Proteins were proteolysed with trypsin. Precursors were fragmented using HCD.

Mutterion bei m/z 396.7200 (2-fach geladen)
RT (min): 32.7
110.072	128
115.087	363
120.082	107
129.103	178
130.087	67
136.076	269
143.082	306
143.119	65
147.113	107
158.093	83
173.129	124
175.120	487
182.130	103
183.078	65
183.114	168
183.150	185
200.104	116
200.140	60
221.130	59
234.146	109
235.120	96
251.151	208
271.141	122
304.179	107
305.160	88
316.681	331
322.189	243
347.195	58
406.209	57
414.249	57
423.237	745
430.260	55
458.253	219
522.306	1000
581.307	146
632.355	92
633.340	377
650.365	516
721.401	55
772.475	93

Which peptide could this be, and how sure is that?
{"AAQVTFR": "90%"}

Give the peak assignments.
522.31,y4
423.24,y3
650.37,y5
175.12,y1
633.34,y5-NH3
115.09,a2
316.68,y5-H2O++
143.08,b2
322.19,y2
271.14,b3
200.10,int AQ
120.08,immonium F
304.18,y2-H2O
632.36,y5-H2O
305.16,y2-NH3
158.09,y1-NH3
406.21,y3-NH3
721.40,y6

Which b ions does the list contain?
b2 and b3.

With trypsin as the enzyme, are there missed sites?
No missed sites.

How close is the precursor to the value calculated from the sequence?
Computed m/z 396.7218, giving -4.5 ppm error.

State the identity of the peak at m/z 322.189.
The peak at m/z 322.189 is the ion y2, which here means the last 2 residues (FR), charge 1+.